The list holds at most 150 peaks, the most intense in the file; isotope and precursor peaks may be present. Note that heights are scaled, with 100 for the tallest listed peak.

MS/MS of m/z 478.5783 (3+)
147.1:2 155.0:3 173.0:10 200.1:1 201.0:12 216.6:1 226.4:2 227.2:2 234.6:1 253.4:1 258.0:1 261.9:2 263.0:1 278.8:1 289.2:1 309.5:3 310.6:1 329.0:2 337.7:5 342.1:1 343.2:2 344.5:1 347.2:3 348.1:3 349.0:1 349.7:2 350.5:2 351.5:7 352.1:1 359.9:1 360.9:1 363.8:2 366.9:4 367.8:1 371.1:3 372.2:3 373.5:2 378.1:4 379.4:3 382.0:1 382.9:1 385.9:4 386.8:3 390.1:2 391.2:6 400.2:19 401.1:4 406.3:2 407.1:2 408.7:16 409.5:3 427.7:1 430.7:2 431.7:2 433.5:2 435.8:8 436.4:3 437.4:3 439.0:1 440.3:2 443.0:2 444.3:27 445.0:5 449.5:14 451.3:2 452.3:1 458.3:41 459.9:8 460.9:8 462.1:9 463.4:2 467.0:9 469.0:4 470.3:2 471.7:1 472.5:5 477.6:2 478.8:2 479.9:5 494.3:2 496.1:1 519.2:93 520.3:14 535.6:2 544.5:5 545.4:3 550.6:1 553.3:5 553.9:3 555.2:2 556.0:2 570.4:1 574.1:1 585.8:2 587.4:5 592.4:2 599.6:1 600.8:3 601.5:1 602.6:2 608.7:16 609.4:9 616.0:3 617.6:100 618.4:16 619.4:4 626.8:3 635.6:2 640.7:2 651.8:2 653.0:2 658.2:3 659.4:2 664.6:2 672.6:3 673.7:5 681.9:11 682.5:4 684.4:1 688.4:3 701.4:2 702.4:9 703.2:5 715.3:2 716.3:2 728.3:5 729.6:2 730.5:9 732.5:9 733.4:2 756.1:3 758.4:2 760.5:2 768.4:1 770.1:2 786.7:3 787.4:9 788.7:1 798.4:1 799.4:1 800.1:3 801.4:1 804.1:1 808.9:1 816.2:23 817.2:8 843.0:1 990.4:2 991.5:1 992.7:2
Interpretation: AEKPEFNVGDTVK
Confidence: high, 99%
Molecular formula: C63H100N16O22 | Theoretical neutral mass: 1432.7198 Da | Precursor mass error: -4.7 ppm | Bonds covered: 9 of 12 | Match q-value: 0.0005 | From protein: Large ribosomal subunit protein bL19 (rplS, A0A4P9CCZ9) | Residues: 14-26 | Measured neutral mass: 1432.713 Da | Order not shown by the fragments: P4-E5, T11-K13
Ion assignments: {"173.0": "a2", "201.0": "b2", "347.2": "y3", "408.7": "b7²⁺", "440.3": "y8²⁺", "444.3": "y4-H2O", "458.3": "b8²⁺", "462.1": "y4", "519.2": "y5", "520.3": "y5 iso1", "553.3": "y10²⁺", "617.6": "y11²⁺", "681.9": "y12²⁺", "702.4": "b6", "703.2": "b6 iso1", "732.5": "y7", "733.4": "y7 iso1", "816.2": "b7", "817.2": "b7 iso1"}

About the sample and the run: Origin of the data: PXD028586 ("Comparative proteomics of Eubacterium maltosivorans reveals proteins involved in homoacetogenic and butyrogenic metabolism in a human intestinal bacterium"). The biological material was derived from Eubacterium maltosivorans. Sample details: material: cells; time: late exponential phase. The digesting enzyme was trypsin. The instrument in this experiment was LTQ Orbitrap; ions were fragmented by CID. The fragment scans are low resolution (about ±0.5 m/z).